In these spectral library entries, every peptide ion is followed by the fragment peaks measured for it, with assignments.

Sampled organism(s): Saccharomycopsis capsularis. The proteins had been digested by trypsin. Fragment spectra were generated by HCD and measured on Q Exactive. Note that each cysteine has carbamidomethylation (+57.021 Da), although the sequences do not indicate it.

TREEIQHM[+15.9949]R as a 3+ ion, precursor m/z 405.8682
101.071	236 (imm. Q)
102.055	120 (imm. E)
110.071	580 (imm. H)
127.086	982
129.102	302
130.086	178
136.076	152
147.112	370
155.081	472
173.128	125
175.118	283 (y1)
198.110	270
223.107	286
231.132	144
241.129	170 (b2-17)
249.098	121
253.627	195
258.155	540 (b2)
259.126	129
301.166	125
322.154	113 (y2)
359.196	117
379.193	252 (b6^2)
384.535	231 (precursor-64^3)
387.196	209 (b3)
395.215	505 (y3-64)
459.206	102 (y3)
487.258	107
488.245	288 (a4)
506.244	291
511.283	138
516.239	914 (b4)
523.270	246 (y4-64)
545.263	178
561.788	99
629.315	171 (b5)
655.332	107
656.343	155
657.329	1000
757.381	174 (b6)
How sure: 99%

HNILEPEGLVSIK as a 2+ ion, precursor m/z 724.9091
110.071	1000 (imm. H)
120.081	143
129.102	234 (y1-18)
130.086	137 (y1-17)
132.078	45
136.075	115
141.102	44
147.112	273 (y1)
159.091	75
173.128	100 (int SI-28)
200.139	107 (int NI-28)
201.122	80 (int SI)
207.087	163
226.119	43
227.101	71 (int EP)
228.133	85 (int NI)
235.082	171 (b2-17)
248.161	48
252.108	649 (b2)
260.197	75 (y2)
284.123	88 (int PEG)
347.182	285 (b3-18)
347.228	163 (y3)
365.192	252 (b3)
397.208	73 (int PEGL)
446.297	56 (y4)
474.255	59
478.275	83 (b4)
496.275	56 (int PEGLV)
579.318	48
607.317	199 (b5)
616.394	60 (y6)
842.497	284 (y8)
890.434	71 (b8)
971.531	77 (y9)
1003.516	56 (b9)
1084.624	121 (y10)
1197.714	97 (y11)
1198.699	49
1311.755	57 (y12)
How sure: 99%

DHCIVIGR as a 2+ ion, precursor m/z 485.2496
110.071	467 (imm. H)
116.071	71
129.102	199
136.075	74
136.087	96
147.112	84
158.092	103 (y1-17)
166.060	135
169.096	93
171.076	100
175.118	235 (y1)
180.076	64
185.164	76
208.071	80
215.113	101 (y2-17)
223.155	74
225.097	268 (a2)
228.097	129
232.140	124 (y2)
235.081	147 (b2-18)
236.065	218
243.094	152
246.127	120 (int CI-28)
253.092	1000 (b2)
274.121	114 (int CI)
298.096	63 (int HC)
304.102	80
328.198	87 (y3-17)
345.223	116 (y3)
373.189	118 (int CIV)
409.216	72
413.122	191 (b3)
426.245	269
427.735	182 (y7^2)
444.291	304 (y4)
557.374	298 (y5)
569.341	123
612.344	183
717.404	814 (y6)
782.441	103
How sure: 99%